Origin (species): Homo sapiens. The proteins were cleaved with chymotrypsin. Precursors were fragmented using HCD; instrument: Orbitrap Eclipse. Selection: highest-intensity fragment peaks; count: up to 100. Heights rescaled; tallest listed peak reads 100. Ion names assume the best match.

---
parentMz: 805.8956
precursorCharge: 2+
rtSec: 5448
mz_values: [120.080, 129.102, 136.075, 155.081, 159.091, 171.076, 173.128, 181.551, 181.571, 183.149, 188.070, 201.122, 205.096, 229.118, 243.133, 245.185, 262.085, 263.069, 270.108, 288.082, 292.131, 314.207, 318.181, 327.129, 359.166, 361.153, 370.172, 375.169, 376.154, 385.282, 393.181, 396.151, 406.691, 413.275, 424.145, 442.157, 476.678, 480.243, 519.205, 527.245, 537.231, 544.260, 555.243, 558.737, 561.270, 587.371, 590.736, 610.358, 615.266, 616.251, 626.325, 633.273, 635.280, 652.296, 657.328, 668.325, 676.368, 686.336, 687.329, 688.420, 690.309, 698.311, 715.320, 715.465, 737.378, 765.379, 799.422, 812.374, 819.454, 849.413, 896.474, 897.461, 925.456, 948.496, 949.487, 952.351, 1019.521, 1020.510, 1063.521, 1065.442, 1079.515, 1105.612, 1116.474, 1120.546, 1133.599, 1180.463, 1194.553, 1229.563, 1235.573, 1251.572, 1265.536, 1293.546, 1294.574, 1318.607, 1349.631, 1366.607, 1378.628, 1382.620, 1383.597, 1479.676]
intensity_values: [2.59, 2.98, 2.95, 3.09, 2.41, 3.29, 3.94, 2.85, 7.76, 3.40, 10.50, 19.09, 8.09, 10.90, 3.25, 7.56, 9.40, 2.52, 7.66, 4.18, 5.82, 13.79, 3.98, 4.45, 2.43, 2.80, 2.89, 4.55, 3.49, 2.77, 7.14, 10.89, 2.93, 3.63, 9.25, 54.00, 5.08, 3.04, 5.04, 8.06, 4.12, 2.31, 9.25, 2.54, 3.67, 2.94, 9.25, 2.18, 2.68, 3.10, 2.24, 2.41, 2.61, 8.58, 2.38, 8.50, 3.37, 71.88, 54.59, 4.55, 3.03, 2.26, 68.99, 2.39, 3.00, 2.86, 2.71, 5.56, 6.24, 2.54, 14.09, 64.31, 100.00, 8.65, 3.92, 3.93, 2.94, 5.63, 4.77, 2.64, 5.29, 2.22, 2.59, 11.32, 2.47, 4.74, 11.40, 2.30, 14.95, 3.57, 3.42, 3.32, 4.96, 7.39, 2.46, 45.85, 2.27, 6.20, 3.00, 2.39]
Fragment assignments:
- b8, 925.456
- y7, 686.336
- b6, 715.320
- a8, 897.461
- a6, 687.329
- internal PGDGD, 442.157
- b13, 1366.607
- y9, 896.474
- b11, 1194.553
- internal PGDGDL, 555.243
- y7-H2O, 668.325
- internal PGD, 270.108
- y2, 245.185
- b7, 812.374
- b4, 519.205
- internal PGDG, 327.129
- internal DGD, 288.082
- b12, 1251.572
- b5, 616.251
- internal PLPGD, 480.243
- b7++, 406.691
- y8, 799.422
- y13-H2O, 1349.631
- b3, 359.166
- b14, 1479.676
Best match: SRDC[Carbamidomethyl]PVPLPGDGDLL
P(correct): 0.99
Formula: C68H111N19O24S
Precursor mass error: -0.2 ppm
Backbone bonds with an ion: 10 of 14
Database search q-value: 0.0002